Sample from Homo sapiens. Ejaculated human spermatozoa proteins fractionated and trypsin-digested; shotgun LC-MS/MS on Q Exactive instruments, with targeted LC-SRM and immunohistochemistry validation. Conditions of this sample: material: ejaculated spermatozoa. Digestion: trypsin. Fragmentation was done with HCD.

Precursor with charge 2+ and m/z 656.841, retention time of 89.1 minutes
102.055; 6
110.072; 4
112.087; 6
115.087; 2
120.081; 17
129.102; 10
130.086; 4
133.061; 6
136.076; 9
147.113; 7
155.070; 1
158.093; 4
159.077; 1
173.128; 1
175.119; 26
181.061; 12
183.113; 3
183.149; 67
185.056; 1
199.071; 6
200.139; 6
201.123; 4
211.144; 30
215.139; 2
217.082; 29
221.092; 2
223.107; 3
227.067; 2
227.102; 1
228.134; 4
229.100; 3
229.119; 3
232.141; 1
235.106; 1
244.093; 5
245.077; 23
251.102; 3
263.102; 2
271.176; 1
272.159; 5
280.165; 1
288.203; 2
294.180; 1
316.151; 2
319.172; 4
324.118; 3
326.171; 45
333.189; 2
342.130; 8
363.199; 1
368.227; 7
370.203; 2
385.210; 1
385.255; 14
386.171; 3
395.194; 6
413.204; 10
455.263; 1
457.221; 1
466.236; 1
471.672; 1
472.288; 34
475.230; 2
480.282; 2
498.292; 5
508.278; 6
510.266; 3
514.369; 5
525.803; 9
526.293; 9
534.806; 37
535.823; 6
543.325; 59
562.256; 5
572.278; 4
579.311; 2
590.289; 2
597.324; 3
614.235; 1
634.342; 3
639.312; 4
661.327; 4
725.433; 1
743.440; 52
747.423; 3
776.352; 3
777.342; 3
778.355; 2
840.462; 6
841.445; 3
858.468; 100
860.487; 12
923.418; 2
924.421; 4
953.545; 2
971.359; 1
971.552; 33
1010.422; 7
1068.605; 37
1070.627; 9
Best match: DEPLDSLASPIR
Posterior probability: 0.99
PTMs: none
Chemical formula: C56H93N15O21
Monoisotopic mass: 1311.6670 Da
Share of listed intensity explained: 74%
Protein match: Maestro heat-like repeat-containing protein family member 2B (MROH2B, Q7Z745)
Location: 792-803
Precursor neutral mass: 1311.667 Da
Order not fixed by the main ion series: D1-E2, S6-L7
Annotated peaks:
102.055 → E immonium
112.087 → R-NH3 immonium
158.093 → y1-NH3
159.077 → int. AS
173.128 → int. SL-CO
175.119 → y1
183.113 → int. SL-H2O
183.149 → int. PL-CO
201.123 → int. SL
211.144 → int. PL
217.082 → a2
227.067 → b2-H2O
227.102 → int. EP
229.119 → int. LD
245.077 → b2
271.176 → y2-NH3
272.159 → int. SLA
288.203 → y2
316.151 → int. LDS
324.118 → b3-H2O
326.171 → int. PLD
342.130 → b3
368.227 → y3-NH3
385.255 → y3
413.204 → int. PLDS
455.263 → y4-NH3
472.288 → y4
525.803 → y10-H2O++
534.806 → y10++
543.325 → y5
597.324 → int. PLDSLA
725.433 → y7-H2O
743.440 → y7
840.462 → y8-H2O
841.445 → y8-NH3
858.468 → y8
953.545 → y9-H2O
971.552 → y9
1068.605 → y10